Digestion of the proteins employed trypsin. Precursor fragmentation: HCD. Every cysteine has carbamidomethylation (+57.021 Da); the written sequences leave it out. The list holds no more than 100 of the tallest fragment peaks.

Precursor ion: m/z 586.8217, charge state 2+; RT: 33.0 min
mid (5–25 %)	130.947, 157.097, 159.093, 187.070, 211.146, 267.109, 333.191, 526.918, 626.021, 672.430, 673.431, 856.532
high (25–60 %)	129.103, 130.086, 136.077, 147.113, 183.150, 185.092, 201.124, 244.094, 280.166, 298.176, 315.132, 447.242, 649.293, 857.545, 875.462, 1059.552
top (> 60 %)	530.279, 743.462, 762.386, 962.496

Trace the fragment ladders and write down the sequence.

For the precursor at m/z 586.8217 in charge state 2+, the neutral mass is 1171.629 Da.

Beginning at water plus a proton (19.018), read the y ions from the C-terminus:
y1 147.113: +128.095 = K
y2 333.191: +186.078 = W
y3 447.242: +114.051 = N
y5 649.293: +202.051 = perhaps D + S (order unknown)
y6 762.386: +113.093 = L/I
y7 875.462: +113.076 = L/I
y8 962.496: +87.034 = S
y9 1059.552: +97.056 = P
From the final y ion to the full peptide (MH+): 113.08 = L/I

b fragments, read from the N-terminus, starting with one proton (1.007):
b2 211.146: +210.139 = perhaps L/I + P (order unknown)
b3 298.176: +87.030 = S

The steps fix LPSLL[202.051]NWK, where a mass stands for residues that they leave open. L = Leu or Ile.

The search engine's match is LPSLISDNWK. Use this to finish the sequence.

202.051 = SD (calculated 202.059)
Calculated mass 1171.624 Da; observed 1171.629 Da.

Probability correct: 99%
Assigned peaks:
962.496  y8
530.279  y9++
762.386  y6
649.293  y5
298.176  b3
201.124  internal SL
129.103  y1-H2O
875.462  y7
147.113  y1
447.242  y3
1059.552  y9
183.150  a2
280.166  b3-H2O
185.092  internal PS
130.086  y1-NH3
157.097  internal PS-CO
159.093  immonium W
333.191  y2
211.146  b2